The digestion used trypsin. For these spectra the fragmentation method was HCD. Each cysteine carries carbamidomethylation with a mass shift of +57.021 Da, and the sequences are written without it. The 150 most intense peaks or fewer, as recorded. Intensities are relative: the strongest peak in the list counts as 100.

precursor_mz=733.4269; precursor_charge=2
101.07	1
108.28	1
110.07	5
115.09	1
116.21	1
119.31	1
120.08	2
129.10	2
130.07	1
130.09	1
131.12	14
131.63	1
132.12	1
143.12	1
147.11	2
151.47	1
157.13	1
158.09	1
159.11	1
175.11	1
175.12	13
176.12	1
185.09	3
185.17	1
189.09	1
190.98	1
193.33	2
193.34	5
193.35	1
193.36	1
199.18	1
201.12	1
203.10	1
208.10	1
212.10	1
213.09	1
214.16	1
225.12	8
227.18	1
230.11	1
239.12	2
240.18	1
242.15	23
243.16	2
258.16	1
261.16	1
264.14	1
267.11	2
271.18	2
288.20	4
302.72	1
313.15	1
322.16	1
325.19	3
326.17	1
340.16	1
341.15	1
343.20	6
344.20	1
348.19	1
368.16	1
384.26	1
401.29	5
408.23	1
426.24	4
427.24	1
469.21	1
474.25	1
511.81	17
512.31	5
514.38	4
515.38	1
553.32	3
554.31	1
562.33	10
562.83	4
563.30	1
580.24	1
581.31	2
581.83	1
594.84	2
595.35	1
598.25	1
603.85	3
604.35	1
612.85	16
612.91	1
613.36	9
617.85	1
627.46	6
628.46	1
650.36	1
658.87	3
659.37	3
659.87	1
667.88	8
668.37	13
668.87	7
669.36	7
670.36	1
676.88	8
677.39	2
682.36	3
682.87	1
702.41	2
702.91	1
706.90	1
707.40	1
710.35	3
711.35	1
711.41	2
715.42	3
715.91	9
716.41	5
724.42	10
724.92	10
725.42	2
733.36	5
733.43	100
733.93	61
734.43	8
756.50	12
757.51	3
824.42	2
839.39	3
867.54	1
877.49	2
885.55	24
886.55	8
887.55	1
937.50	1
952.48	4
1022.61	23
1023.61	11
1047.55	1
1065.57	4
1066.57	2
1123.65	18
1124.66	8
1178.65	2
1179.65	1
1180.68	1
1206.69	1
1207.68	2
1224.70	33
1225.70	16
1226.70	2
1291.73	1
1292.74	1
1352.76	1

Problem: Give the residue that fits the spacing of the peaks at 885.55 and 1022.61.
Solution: The gap equals 137.06 and corresponds to histidine (H), which has a residue mass of 137.06.

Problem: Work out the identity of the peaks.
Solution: 101.07 immonium Q; 110.07 immonium H; 158.09 y1-NH3; 175.11 int. TT-CO; 175.12 y1; 176.12 y1 13C; 185.09 int. TT-H2O; 199.18 int. LL-CO; 203.10 int. TT; 212.10 int. QT-H2O; 214.16 a2; 225.12 b2-NH3; 227.18 int. LL; 230.11 int. QT; 239.12 int. TH; 242.15 b2; 243.16 b2 13C; 267.11 int. HE; 271.18 y2-NH3; 288.20 y2; 322.16 int. TTH-H2O; 325.19 b3-H2O; 326.17 b3-NH3; 340.16 int. TTH; 343.20 b3; 344.20 b3 13C; 368.16 int. THE; 384.26 y3-NH3; 401.29 y3; 426.24 b4-H2O; 427.24 b4-H2O 13C; 469.21 int. TTHE; 511.81 y8²⁺; 512.31 y8²⁺ 13C; 514.38 y4; 515.38 y4 13C; 553.32 a5; 554.31 a5 13C; 562.33 y9²⁺; 562.83 y9²⁺ 13C; 563.30 b5-H2O; 581.31 b5; 603.85 y10-H2O²⁺; 604.35 y10-H2O²⁺ 13C; 612.85 y10²⁺; 613.36 y10²⁺ 13C; 627.46 y5; 628.46 y5 13C; 667.88 y11-H2O²⁺; 668.37 y11-NH3²⁺; 668.87 y11-NH3²⁺ 13C; 676.88 y11²⁺; 677.39 y11²⁺ 13C; 710.35 b6; 724.42 parent-H2O²⁺; 724.92 parent-H2O²⁺ 13C; 725.42 parent-H2O²⁺ 13C2; 733.43 parent²⁺; 733.93 parent²⁺ 13C; 734.43 parent²⁺ 13C2; 756.50 y6; 757.51 y6 13C; 839.39 b7; 867.54 y7-H2O; 885.55 y7; 886.55 y7 13C; 887.55 y7 13C2; 952.48 b8; 1022.61 y8; 1023.61 y8 13C; 1047.55 b9-H2O; 1065.57 b9; 1066.57 b9 13C; 1123.65 y9; 1124.66 y9 13C; 1178.65 b10; 1179.65 b10 13C; 1206.69 y10-H2O; 1207.68 y10-NH3; 1224.70 y10; 1225.70 y10 13C; 1226.70 y10 13C2; 1291.73 b11; 1292.74 b11 13C; 1352.76 y11

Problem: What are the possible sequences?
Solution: LQTTHEELLLLR
Match confidence: very high
Runners-up: none

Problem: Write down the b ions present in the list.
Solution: b2, b3, b5, b6, b7, b8, b9, b10 and b11.

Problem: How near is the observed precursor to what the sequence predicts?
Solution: With a calculated m/z of 733.4223, the error comes to +6.3 ppm.